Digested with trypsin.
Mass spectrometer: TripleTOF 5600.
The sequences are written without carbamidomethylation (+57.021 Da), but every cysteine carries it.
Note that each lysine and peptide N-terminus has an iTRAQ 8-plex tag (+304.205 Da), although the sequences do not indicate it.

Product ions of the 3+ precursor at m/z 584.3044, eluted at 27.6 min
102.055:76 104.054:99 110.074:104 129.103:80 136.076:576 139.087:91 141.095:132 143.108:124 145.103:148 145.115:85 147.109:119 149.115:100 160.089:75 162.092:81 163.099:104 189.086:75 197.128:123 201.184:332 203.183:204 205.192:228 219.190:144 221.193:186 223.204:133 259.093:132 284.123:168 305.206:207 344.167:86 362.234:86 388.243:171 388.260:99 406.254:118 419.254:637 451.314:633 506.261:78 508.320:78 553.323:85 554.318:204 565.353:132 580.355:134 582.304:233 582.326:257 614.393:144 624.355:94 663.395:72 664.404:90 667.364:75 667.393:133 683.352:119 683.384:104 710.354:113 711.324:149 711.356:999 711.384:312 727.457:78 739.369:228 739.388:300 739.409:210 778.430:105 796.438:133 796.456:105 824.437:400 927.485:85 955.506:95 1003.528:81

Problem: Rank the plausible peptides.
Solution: NYELMESEK - 0.99

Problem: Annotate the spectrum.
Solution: 102.06 [imm. E], 104.05 [imm. M], 136.08 [imm. Y], 419.25 [b1], 451.31 [y1], 554.32 [a2], 580.36 [y2], 582.33 [b2], 667.39 [y3], 711.36 [b3], 778.43 [y4-H2O], 796.44 [y4], 824.44 [b4], 927.49 [y5]

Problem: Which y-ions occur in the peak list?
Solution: y1, y2, y3, y4 and y5.

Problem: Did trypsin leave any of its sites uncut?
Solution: It has none.

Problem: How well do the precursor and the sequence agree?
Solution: Expected m/z 584.3096; deviation -8.8 ppm.